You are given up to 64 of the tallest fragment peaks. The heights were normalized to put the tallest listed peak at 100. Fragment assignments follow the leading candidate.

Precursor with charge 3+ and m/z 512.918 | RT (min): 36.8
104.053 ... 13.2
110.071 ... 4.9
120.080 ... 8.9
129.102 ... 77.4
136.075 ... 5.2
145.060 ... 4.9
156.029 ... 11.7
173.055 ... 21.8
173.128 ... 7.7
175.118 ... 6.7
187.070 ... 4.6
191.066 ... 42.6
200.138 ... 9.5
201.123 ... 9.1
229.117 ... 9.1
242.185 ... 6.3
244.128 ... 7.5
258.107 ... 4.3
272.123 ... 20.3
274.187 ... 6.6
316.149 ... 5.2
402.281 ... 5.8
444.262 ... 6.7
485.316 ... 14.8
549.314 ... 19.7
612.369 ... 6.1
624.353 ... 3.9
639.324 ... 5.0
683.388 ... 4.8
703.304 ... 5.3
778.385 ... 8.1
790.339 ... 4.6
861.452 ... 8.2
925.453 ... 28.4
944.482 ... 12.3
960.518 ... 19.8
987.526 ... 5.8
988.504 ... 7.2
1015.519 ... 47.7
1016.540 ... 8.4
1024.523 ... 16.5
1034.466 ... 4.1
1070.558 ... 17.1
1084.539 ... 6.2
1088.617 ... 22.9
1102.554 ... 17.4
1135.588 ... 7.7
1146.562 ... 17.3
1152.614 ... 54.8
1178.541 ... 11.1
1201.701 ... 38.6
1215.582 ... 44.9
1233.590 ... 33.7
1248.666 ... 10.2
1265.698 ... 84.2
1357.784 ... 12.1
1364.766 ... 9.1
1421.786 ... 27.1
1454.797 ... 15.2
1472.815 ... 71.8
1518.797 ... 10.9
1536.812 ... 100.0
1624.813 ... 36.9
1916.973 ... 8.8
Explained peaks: 191.066 y2, 200.138 b2, 444.262 b4, 944.482 b9, 1015.519 b10, 1146.562 b11, 1233.590 b12, 173.055 y2-H2O, 1215.582 b12-H2O, 987.526 a10, 258.107 internal GEA, 316.149 internal SLD, 104.053 immonium M
Hits:
#1 AKIMKGEADAMSLDG: 0.98
Modifications: none
Elemental formula: C63H109N17O23S2
Intensity explained: 22%
Bond coverage: 7 of 14
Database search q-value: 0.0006
Taxon: Bos taurus
Observed mass: 1535.732 Da

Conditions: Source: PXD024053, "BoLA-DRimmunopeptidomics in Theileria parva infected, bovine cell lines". Sampled organism(s): Bos taurus. The peptides under study were measured in the absence of a protease digestion step.